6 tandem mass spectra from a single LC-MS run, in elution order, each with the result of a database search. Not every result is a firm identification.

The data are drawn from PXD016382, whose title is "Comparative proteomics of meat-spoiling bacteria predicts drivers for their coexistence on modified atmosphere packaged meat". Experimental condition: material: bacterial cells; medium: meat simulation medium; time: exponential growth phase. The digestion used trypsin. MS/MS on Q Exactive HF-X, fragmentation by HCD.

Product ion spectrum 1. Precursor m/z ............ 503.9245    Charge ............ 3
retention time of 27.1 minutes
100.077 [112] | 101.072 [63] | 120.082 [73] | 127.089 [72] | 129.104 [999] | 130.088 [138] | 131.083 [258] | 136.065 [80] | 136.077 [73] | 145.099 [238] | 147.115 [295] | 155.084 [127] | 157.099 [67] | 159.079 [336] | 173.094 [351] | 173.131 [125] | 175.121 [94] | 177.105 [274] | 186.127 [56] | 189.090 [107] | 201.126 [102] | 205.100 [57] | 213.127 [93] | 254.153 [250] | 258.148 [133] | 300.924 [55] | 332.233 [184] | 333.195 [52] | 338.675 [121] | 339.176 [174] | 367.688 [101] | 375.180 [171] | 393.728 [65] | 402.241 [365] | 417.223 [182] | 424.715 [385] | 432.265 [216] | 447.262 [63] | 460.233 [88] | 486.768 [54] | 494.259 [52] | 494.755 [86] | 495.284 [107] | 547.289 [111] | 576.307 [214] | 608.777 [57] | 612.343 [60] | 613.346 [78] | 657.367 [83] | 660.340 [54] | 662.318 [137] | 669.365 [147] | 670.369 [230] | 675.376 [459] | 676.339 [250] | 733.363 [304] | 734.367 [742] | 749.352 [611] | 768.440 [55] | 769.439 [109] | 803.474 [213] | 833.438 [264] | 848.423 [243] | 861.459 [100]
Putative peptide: ASQQGHQIEEVGAR
Certainty: 70%
Assigned peaks:
100.077 [112] <?> | 101.072 [63] <imm Q> | 120.082 [73] <?> | 127.089 [72] <?> | 129.104 [999] <?> | 130.088 [138] <?> | 131.083 [258] <a2> | 136.065 [80] <?> | 136.077 [73] <?> | 145.099 [238] <?> | 147.115 [295] <?> | 155.084 [127] <?> | 157.099 [67] <?> | 159.079 [336] <b2> | 173.094 [351] <?> | 173.131 [125] <?> | 175.121 [94] <y1> | 177.105 [274] <?> | 186.127 [56] <?> | 189.090 [107] <?> | 201.126 [102] <?> | 205.100 [57] <?> | 213.127 [93] <?> | 254.153 [250] <?> | 258.148 [133] <?> | 300.924 [55] <?> | 332.233 [184] <?> | 333.195 [52] <?> | 338.675 [121] <?> | 339.176 [174] <?> | 367.688 [101] <?> | 375.180 [171] <?> | 393.728 [65] <?> | 402.241 [365] <?> | 417.223 [182] <?> | 424.715 [385] <?> | 432.265 [216] <?> | 447.262 [63] <?> | 460.233 [88] <?> | 486.768 [54] <?> | 494.259 [52] <?> | 494.755 [86] <?> | 495.284 [107] <?> | 547.289 [111] <?> | 576.307 [214] <?> | 608.777 [57] <?> | 612.343 [60] <?> | 613.346 [78] <?> | 657.367 [83] <?> | 660.340 [54] <y6> | 662.318 [137] <?> | 669.365 [147] <?> | 670.369 [230] <?> | 675.376 [459] <?> | 676.339 [250] <?> | 733.363 [304] <?> | 734.367 [742] <?> | 749.352 [611] <?> | 768.440 [55] <?> | 769.439 [109] <?> | 803.474 [213] <?> | 833.438 [264] <?> | 848.423 [243] <?> | 861.459 [100] <?>

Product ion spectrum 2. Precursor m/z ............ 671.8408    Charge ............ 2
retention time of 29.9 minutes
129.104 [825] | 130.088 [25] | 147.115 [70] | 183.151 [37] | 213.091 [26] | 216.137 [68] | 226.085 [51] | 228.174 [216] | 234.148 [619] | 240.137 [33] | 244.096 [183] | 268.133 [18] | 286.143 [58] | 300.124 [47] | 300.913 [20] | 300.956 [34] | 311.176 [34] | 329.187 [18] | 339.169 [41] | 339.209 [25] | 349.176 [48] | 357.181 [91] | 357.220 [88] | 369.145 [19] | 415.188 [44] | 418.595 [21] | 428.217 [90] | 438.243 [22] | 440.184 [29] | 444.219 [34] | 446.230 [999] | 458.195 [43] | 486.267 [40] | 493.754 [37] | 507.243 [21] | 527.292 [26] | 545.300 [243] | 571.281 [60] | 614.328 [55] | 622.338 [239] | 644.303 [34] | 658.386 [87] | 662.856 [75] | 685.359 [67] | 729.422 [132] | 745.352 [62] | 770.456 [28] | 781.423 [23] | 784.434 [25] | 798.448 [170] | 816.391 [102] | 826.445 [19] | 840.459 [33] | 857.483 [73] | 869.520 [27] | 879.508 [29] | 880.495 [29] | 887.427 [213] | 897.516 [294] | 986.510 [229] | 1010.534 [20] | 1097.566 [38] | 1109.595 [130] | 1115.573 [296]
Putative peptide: ENIVAATHC[+57.0215]ATR
Certainty: 90%
Mods: carbamidomethylation on C9; Precursor mass error: +15.7 ppm; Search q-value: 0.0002
Assigned peaks:
129.104 [825] <?> | 130.088 [25] <?> | 147.115 [70] <?> | 183.151 [37] <?> | 213.091 [26] <?> | 216.137 [68] <?> | 226.085 [51] <b2-H2O> | 228.174 [216] <?> | 234.148 [619] <?> | 240.137 [33] <?> | 244.096 [183] <b2> | 268.133 [18] <?> | 286.143 [58] <?> | 300.124 [47] <?> | 300.913 [20] <?> | 300.956 [34] <?> | 311.176 [34] <?> | 329.187 [18] <a3> | 339.169 [41] <b3-H2O> | 339.209 [25] <?> | 349.176 [48] <?> | 357.181 [91] <b3> | 357.220 [88] <?> | 369.145 [19] <?> | 415.188 [44] <?> | 418.595 [21] <?> | 428.217 [90] <?> | 438.243 [22] <b4-H2O> | 440.184 [29] <?> | 444.219 [34] <y8^2> | 446.230 [999] <?> | 458.195 [43] <?> | 486.267 [40] <?> | 493.754 [37] <y9^2> | 507.243 [21] <y4> | 527.292 [26] <b5> | 545.300 [243] <?> | 571.281 [60] <?> | 614.328 [55] <?> | 622.338 [239] <?> | 644.303 [34] <y5> | 658.386 [87] <?> | 662.856 [75] <?> | 685.359 [67] <?> | 729.422 [132] <?> | 745.352 [62] <y6> | 770.456 [28] <?> | 781.423 [23] <?> | 784.434 [25] <?> | 798.448 [170] <?> | 816.391 [102] <y7> | 826.445 [19] <?> | 840.459 [33] <?> | 857.483 [73] <?> | 869.520 [27] <?> | 879.508 [29] <?> | 880.495 [29] <?> | 887.427 [213] <y8> | 897.516 [294] <?> | 986.510 [229] <?> | 1010.534 [20] <?> | 1097.566 [38] <?> | 1109.595 [130] <?> | 1115.573 [296] <?>
Probable second peptide in the scan: VKEEQAIVPDSK (2+), giving y1 147.12, b2 228.17, y2 234.15, y3 349.18, b3 357.22, y4 446.23, y5 545.30, b5 614.33, y6 658.39, b6 685.36, y7 729.42, b7 798.45, y8 857.48, b8 897.52, b10 1109.60, y10 1115.57

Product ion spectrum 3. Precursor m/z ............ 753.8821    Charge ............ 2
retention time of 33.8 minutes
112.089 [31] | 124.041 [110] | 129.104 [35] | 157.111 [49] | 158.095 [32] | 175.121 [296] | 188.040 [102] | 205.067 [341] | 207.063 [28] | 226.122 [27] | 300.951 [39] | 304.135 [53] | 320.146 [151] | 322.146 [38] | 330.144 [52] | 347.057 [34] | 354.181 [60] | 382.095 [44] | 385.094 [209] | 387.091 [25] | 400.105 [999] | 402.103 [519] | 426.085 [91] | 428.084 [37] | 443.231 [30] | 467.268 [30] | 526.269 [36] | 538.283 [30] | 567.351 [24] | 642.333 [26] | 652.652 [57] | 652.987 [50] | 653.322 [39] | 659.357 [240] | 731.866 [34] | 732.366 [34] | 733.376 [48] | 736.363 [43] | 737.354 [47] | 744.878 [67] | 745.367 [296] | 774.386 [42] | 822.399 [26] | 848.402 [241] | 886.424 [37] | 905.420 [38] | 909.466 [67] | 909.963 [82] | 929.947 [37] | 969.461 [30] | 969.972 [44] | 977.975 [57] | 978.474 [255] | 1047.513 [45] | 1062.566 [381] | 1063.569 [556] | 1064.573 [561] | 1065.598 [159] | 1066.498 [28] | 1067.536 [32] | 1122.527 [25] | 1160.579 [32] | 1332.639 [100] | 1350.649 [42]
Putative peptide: RGATFAEDQAIGDR
Certainty: 90%
Mods: none; Precursor mass error: +18.2 ppm; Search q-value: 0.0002
Assigned peaks:
112.089 [31] <imm R-NH3> | 124.041 [110] <?> | 129.104 [35] <?> | 157.111 [49] <y1-H2O> | 158.095 [32] <y1-NH3> | 175.121 [296] <y1> | 188.040 [102] <?> | 205.067 [341] <?> | 207.063 [28] <?> | 226.122 [27] <?> | 300.951 [39] <?> | 304.135 [53] <?> | 320.146 [151] <?> | 322.146 [38] <?> | 330.144 [52] <y3-NH3> | 347.057 [34] <?> | 354.181 [60] <?> | 382.095 [44] <?> | 385.094 [209] <?> | 387.091 [25] <?> | 400.105 [999] <?> | 402.103 [519] <?> | 426.085 [91] <?> | 428.084 [37] <?> | 443.231 [30] <y4-NH3> | 467.268 [30] <?> | 526.269 [36] <?> | 538.283 [30] <?> | 567.351 [24] <?> | 642.333 [26] <y6-NH3> | 652.652 [57] <?> | 652.987 [50] <?> | 653.322 [39] <?> | 659.357 [240] <y6> | 731.866 [34] <?> | 732.366 [34] <?> | 733.376 [48] <b7> | 736.363 [43] <?> | 737.354 [47] <?> | 744.878 [67] <precursor-H2O^2> | 745.367 [296] <precursor-NH3^2> | 774.386 [42] <y7> | 822.399 [26] <?> | 848.402 [241] <b8> | 886.424 [37] <?> | 905.420 [38] <?> | 909.466 [67] <?> | 909.963 [82] <?> | 929.947 [37] <?> | 969.461 [30] <?> | 969.972 [44] <?> | 977.975 [57] <?> | 978.474 [255] <?> | 1047.513 [45] <?> | 1062.566 [381] <?> | 1063.569 [556] <?> | 1064.573 [561] <?> | 1065.598 [159] <?> | 1066.498 [28] <?> | 1067.536 [32] <?> | 1122.527 [25] <?> | 1160.579 [32] <b11> | 1332.639 [100] <b13> | 1350.649 [42] <y13>

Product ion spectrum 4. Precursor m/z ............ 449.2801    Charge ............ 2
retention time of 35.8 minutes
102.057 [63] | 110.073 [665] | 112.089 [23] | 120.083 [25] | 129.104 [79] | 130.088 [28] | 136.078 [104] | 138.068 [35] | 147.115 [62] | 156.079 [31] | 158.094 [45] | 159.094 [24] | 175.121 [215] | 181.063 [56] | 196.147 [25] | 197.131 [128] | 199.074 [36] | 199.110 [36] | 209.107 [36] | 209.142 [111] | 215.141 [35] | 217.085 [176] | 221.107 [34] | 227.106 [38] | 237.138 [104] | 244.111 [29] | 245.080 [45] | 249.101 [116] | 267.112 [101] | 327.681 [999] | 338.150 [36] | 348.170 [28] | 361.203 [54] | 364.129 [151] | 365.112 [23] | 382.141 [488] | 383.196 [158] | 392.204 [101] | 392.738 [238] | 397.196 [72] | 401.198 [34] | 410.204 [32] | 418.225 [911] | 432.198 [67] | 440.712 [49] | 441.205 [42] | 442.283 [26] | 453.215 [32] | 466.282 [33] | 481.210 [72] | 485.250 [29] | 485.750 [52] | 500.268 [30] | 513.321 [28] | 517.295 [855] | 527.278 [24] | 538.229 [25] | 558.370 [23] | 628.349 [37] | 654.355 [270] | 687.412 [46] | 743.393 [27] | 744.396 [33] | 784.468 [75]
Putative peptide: IPEQVLAK
Certainty: 90%
Mods: none; Precursor mass error: +13.9 ppm; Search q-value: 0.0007
Assigned peaks:
102.057 [63] <imm E> | 110.073 [665] <?> | 112.089 [23] <?> | 120.083 [25] <?> | 129.104 [79] <y1-H2O> | 130.088 [28] <y1-NH3> | 136.078 [104] <?> | 138.068 [35] <?> | 147.115 [62] <y1> | 156.079 [31] <?> | 158.094 [45] <?> | 159.094 [24] <?> | 175.121 [215] <?> | 181.063 [56] <?> | 196.147 [25] <?> | 197.131 [128] <?> | 199.074 [36] <?> | 199.110 [36] <?> | 209.107 [36] <?> | 209.142 [111] <?> | 215.141 [35] <?> | 217.085 [176] <?> | 221.107 [34] <?> | 227.106 [38] <?> | 237.138 [104] <?> | 244.111 [29] <?> | 245.080 [45] <?> | 249.101 [116] <?> | 267.112 [101] <?> | 327.681 [999] <?> | 338.150 [36] <?> | 348.170 [28] <?> | 361.203 [54] <?> | 364.129 [151] <?> | 365.112 [23] <?> | 382.141 [488] <?> | 383.196 [158] <?> | 392.204 [101] <?> | 392.738 [238] <y7^2> | 397.196 [72] <?> | 401.198 [34] <?> | 410.204 [32] <?> | 418.225 [911] <?> | 432.198 [67] <?> | 440.712 [49] <?> | 441.205 [42] <?> | 442.283 [26] <?> | 453.215 [32] <?> | 466.282 [33] <?> | 481.210 [72] <?> | 485.250 [29] <?> | 485.750 [52] <?> | 500.268 [30] <?> | 513.321 [28] <?> | 517.295 [855] <?> | 527.278 [24] <?> | 538.229 [25] <?> | 558.370 [23] <y5> | 628.349 [37] <?> | 654.355 [270] <?> | 687.412 [46] <y6> | 743.393 [27] <?> | 744.396 [33] <?> | 784.468 [75] <y7>

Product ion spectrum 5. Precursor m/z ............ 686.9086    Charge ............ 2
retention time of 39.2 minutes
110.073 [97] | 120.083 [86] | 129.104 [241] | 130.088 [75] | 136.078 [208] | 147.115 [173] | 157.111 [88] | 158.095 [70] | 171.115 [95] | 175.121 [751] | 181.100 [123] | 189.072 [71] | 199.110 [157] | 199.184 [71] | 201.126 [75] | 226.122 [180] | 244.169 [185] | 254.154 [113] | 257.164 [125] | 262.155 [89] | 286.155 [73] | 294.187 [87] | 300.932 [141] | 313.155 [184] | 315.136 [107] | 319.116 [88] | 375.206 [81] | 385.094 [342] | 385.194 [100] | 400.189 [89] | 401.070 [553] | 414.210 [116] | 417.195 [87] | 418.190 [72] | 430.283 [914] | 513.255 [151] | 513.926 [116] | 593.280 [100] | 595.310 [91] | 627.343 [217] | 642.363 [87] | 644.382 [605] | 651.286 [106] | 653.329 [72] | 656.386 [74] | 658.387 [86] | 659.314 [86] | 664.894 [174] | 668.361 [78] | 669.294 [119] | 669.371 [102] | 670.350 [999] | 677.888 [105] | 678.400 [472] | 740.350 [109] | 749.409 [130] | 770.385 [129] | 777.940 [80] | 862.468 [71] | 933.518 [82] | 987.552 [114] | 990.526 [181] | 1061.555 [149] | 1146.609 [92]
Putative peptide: no confident match

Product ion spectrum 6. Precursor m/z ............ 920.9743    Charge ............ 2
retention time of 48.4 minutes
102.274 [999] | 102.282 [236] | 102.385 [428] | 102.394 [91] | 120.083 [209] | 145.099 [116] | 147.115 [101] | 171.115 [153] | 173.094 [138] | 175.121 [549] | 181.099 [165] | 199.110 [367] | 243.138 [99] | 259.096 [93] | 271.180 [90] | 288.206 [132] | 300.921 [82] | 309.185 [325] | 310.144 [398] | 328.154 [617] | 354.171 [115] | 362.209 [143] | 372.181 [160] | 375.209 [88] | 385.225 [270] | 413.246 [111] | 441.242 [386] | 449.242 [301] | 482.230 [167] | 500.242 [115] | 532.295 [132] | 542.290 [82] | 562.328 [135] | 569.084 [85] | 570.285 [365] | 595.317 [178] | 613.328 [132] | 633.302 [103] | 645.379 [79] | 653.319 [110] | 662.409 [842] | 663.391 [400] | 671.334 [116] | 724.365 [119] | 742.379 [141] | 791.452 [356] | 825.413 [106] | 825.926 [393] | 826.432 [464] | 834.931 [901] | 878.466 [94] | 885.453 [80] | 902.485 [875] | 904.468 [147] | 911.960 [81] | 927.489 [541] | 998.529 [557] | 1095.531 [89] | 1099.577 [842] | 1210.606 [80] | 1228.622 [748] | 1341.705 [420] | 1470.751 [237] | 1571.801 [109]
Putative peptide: ATPTELETATYTLSGSAK
Certainty: 99%
Mods: none; Precursor mass error: +13.0 ppm; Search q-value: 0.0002
Assigned peaks:
102.274 [999] <?> | 102.282 [236] <?> | 102.385 [428] <?> | 102.394 [91] <?> | 120.083 [209] <?> | 145.099 [116] <a2> | 147.115 [101] <y1> | 171.115 [153] <int TP-CO> | 173.094 [138] <b2> | 175.121 [549] <?> | 181.099 [165] <int TP-H2O> | 199.110 [367] <int TP> | 243.138 [99] <int EL> | 259.096 [93] <?> | 271.180 [90] <?> | 288.206 [132] <?> | 300.921 [82] <?> | 309.185 [325] <?> | 310.144 [398] <int PTE-H2O> | 328.154 [617] <int PTE> | 354.171 [115] <int ELE-H2O> | 362.209 [143] <y4> | 372.181 [160] <int ELE> | 375.209 [88] <?> | 385.225 [270] <?> | 413.246 [111] <?> | 441.242 [386] <int PTEL> | 449.242 [301] <y5> | 482.230 [167] <b5-H2O> | 500.242 [115] <b5> | 532.295 [132] <?> | 542.290 [82] <?> | 562.328 [135] <y6> | 569.084 [85] <?> | 570.285 [365] <int PTELE> | 595.317 [178] <b6-H2O> | 613.328 [132] <b6> | 633.302 [103] <?> | 645.379 [79] <?> | 653.319 [110] <?> | 662.409 [842] <?> | 663.391 [400] <?> | 671.334 [116] <int PTELET> | 724.365 [119] <b7-H2O> | 742.379 [141] <b7> | 791.452 [356] <?> | 825.413 [106] <b8-H2O> | 825.926 [393] <y16-H2O^2> | 826.432 [464] <y16-H2O^2 13C> | 834.931 [901] <y16^2> | 878.466 [94] <?> | 885.453 [80] <y17^2> | 902.485 [875] <?> | 904.468 [147] <?> | 911.960 [81] <precursor-H2O^2> | 927.489 [541] <y9> | 998.529 [557] <y10> | 1095.531 [89] <?> | 1099.577 [842] <y11> | 1210.606 [80] <y12-H2O> | 1228.622 [748] <y12> | 1341.705 [420] <y13> | 1470.751 [237] <y14> | 1571.801 [109] <y15>